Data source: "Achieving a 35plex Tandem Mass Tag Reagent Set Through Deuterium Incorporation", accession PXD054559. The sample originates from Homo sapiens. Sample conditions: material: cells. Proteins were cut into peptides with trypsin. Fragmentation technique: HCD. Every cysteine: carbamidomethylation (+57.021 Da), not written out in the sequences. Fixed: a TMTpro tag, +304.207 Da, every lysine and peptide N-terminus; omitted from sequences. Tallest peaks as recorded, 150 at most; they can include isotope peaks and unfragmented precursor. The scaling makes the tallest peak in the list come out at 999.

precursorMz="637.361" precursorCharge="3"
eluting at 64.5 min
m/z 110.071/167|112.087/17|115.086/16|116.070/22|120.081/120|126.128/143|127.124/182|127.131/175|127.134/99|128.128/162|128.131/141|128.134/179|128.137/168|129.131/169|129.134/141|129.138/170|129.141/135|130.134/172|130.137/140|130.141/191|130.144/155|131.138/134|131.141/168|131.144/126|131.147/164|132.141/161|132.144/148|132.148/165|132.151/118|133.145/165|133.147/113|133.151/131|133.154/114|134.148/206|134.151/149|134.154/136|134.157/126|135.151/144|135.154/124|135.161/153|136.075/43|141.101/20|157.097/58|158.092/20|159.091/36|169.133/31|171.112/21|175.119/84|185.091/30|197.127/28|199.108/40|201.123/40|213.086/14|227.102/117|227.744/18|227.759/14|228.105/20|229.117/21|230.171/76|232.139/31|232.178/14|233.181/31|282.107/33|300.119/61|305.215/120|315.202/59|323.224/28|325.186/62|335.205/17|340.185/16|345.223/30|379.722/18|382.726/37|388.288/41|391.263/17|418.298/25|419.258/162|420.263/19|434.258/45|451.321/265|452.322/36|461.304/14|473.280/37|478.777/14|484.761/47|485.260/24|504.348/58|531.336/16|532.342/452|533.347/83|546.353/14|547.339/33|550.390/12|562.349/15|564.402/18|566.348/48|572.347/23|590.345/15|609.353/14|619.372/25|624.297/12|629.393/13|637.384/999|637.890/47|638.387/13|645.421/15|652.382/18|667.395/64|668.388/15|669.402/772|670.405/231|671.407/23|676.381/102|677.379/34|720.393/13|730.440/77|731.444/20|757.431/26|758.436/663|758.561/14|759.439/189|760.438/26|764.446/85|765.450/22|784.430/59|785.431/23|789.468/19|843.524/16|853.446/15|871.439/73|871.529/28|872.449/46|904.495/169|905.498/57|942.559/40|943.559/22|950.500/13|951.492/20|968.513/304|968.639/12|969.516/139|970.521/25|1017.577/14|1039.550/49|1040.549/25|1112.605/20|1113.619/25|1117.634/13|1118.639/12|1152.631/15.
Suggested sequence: NLPEIAPSDPVQIGR
Certainty: near certain
Mods: only the fixed ones; Chemical formula: C78[13C]7H141N21[15N]2O26; Share of listed intensity explained: 74%; Source protein: Autophagy-related protein 2 homolog B (ATG2B, Q96BY7); Neutral mass: 1909.061 Da
Marked peaks: y1 175.119, y2 232.139, y3 345.223, y4 473.280, y5 572.347, y6 669.402, y6^2 335.205, y7 784.430, y9 968.513, y9^2 484.761, y10 1039.550, y11 1152.631, b1 419.258, b2 532.342, b3 629.393, b4 758.436, b6 942.559, y1-NH3 158.092, y6-NH3 652.382, y8-H2O 853.446, y9-H2O 950.500, y9-NH3 951.492, a1 391.263, a2 504.348, a4 730.440, int PS-CO 157.097, int PV-CO 169.133, int IG 171.112, int PS 185.091, int PV 197.127, int PE-CO 199.108, int DP 213.086, int PE 227.102, int PSD-H2O 282.107, int PSD 300.119, int PVQ 325.186, int LPE 340.185, int PSDPVQ 624.297, immonium R-NH3 112.087, cleaved tag 305.215, tag reporter 126.128, tag reporter 127.124, tag reporter 127.131, tag reporter 127.134, tag reporter 128.128, tag reporter 128.131, tag reporter 128.134, tag reporter 128.137, tag reporter 129.131, tag reporter 129.134, tag reporter 129.138, tag reporter 129.141, tag reporter 130.134, tag reporter 130.137, tag reporter 130.141, tag reporter 130.144, tag reporter 131.138, tag reporter 131.141, tag reporter 131.144, tag reporter 131.147, tag reporter 132.141, tag reporter 132.144, tag reporter 132.148, tag reporter 132.151, tag reporter 133.145, tag reporter 133.147, tag reporter 133.151, tag reporter 133.154, tag reporter 134.148, tag reporter 134.151, tag reporter 134.154, tag reporter 134.157, tag reporter 135.151, tag reporter 135.154, tag reporter 135.161, int PE isotope 228.105, b1 isotope 420.263, y9^2 isotope 485.260, b2 isotope 533.347, y6 isotope 670.405, y6 2nd isotope 671.407, a4 isotope 731.444, b4 isotope 759.439, b4 2nd isotope 760.438, y7 isotope 785.431, b6 isotope 943.559, y9 isotope 969.516, y9 2nd isotope 970.521, y10 isotope 1040.549